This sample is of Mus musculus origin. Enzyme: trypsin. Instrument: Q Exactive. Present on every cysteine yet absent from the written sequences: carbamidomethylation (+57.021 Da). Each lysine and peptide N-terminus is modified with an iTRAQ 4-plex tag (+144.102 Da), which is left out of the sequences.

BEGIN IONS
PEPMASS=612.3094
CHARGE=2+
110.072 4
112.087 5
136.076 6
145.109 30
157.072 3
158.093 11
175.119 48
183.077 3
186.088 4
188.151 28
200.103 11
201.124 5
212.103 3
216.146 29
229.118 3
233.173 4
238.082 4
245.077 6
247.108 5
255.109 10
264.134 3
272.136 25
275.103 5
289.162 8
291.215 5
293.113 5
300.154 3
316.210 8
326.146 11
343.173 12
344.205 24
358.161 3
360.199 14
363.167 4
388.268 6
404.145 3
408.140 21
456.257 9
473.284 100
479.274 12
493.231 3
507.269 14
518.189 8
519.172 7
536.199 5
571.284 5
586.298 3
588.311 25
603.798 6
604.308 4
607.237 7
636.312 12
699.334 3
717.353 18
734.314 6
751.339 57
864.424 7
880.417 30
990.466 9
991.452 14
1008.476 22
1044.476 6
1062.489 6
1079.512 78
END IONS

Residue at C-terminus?
Arginine, i.e. R.

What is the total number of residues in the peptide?
Number of residues: 9.

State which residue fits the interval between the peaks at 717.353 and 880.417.
The residue matching the gap of 163.064 is tyrosine (Y), residue mass 163.063.

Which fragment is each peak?
473.28 (y4), 751.34 (b5), 175.12 (y1), 145.11 (whole tag), 880.42 (y7), 216.15 (b1), 188.15 (a1), 588.31 (y5), 272.14 (y2-NH3), 344.21 (b2), 1008.48 (y8), 408.14 (internal YED), 717.35 (y6), 991.45 (y8-NH3), 360.20 (y3), 507.27 (b3), 636.31 (b4), 479.27 (a3), 343.17 (y3-NH3), 158.09 (y1-NH3), 990.47 (y8-H2O), 456.26 (y4-NH3), 316.21 (a2), 289.16 (y2), 864.42 (b6), 245.08 (internal ED), 136.08 (Imm-Y), 734.31 (b5-NH3), 603.80 (precursor-NH3 2+), 571.28 (y5-NH3), 293.11 (internal YE), 536.20 (internal QYED), 112.09 (Imm-R-NH3), 275.10 (internal YE-H2O), 201.12 (internal DI-CO), 186.09 (internal AN), 229.12 (internal DI), 358.16 (internal EDI), 300.15 (internal DIA)

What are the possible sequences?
{"AQYEDIANR": "99%"}

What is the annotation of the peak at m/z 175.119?
What appears at m/z 175.119 is y1, namely the last residue (R), charge 1+.

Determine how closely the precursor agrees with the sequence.
Error -1.8 ppm vs. calculated m/z 612.3105.